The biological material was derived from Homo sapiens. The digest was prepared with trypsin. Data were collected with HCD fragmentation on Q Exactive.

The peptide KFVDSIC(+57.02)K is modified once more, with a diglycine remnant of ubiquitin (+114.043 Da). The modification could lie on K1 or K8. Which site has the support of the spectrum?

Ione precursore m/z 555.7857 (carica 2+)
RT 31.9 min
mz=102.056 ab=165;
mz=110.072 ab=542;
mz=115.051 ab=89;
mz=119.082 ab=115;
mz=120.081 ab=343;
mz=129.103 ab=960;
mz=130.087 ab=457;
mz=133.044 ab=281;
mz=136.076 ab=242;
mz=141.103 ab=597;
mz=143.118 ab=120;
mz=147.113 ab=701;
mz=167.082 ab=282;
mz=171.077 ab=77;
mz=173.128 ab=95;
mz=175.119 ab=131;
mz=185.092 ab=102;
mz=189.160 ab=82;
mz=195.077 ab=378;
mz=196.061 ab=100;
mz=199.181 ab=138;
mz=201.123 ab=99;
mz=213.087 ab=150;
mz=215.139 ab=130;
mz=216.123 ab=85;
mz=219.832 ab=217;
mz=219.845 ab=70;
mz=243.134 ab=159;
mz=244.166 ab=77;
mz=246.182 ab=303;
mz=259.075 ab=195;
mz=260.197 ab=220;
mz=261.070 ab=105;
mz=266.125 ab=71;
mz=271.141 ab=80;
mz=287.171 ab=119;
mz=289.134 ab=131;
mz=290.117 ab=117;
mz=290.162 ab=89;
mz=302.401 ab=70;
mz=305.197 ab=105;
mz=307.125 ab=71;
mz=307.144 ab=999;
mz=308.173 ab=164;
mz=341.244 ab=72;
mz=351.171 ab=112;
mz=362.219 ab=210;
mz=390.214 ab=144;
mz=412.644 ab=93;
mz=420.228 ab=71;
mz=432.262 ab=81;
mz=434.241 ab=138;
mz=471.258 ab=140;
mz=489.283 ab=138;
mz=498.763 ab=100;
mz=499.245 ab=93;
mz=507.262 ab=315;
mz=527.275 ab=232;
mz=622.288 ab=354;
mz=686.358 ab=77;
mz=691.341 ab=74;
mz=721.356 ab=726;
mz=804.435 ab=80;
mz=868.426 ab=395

With the modification at K1, the peptide reads K(+114.04)FVDSIC(+57.02)K. Compatible with y1 at 147.113, y2 at 307.144 and y6 at 721.356: K1. Not compatible: K8.

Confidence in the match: 0.99
Annotated peaks:
- 147.113: y1
- 307.144: y2
- 420.228: y3
- 507.262: y4
- 622.288: y5
- 721.356: y6
- 868.426: y7
- 390.214: b2
- 489.283: b3
- 691.341: b5
- 129.103: y1-H2O
- 130.087: y1-NH3
- 289.134: y2-H2O
- 290.117: y2-NH3
- 362.219: a2
- 120.081: imm(F)
- 133.044: imm(C(cam))